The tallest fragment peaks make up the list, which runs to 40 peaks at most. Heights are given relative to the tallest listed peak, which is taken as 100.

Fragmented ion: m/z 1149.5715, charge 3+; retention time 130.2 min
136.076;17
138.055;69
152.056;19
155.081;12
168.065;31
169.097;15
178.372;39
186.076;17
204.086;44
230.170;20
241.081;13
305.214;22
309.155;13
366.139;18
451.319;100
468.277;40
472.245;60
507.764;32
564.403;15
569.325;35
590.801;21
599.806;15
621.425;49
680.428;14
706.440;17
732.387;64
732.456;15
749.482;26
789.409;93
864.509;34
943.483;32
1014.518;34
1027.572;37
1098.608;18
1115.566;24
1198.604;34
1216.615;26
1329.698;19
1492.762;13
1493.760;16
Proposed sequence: (tmtpro)-YTYGPGATTIYPAAGGSDDWAYDQGIK(tmtpro)
Estimated confidence: almost certain
Theoretical neutral mass: 3445.6963 Da
Precursor mass error: -1.1 ppm
Source protein: Carboxypeptidase B (Cpb1, B2RS76)
Residues: 344-370
Residues whose order the peaks leave open: P5-G6, P12-W20
Fragment ions: 451.319: y1+, 564.403: y2+, 621.425: y3+, 749.482: y4+, 864.509: y5+, 1027.572: y6+, 1098.608: y7+, 468.277: b1+, 569.325: b2+, 732.387: b3+, 789.409: b4+, 943.483: b6+, 1014.518: b7+, 1115.566: b8+, 1216.615: b9+, 1329.698: b10+, 1492.762: b11+, 732.456: y4-NH3+, 1198.604: b9-H2O+, 155.081: int. GP, 169.097: int. PA, 136.076: immonium Y, 305.214: whole tag, 1493.760: b11+ iso1

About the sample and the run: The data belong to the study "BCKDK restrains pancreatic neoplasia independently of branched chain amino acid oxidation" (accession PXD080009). The sample material stems from Mus musculus. Mouse pancreas tissue from a KRAS G12D PanIN model was analysed to study the role of BCKDK and BCKDH complex loss in pancreatic neoplasia. Phosphopeptides were enriched and quantified with TMT 16-plex labelling. Sample conditions: material: pancreas tissue; extract: phosphopeptide enrichment (Fe-NTA). Peptides were produced with trypsin as the protease. Precursors were fragmented using HCD; instrument: Orbitrap Fusion Lumos.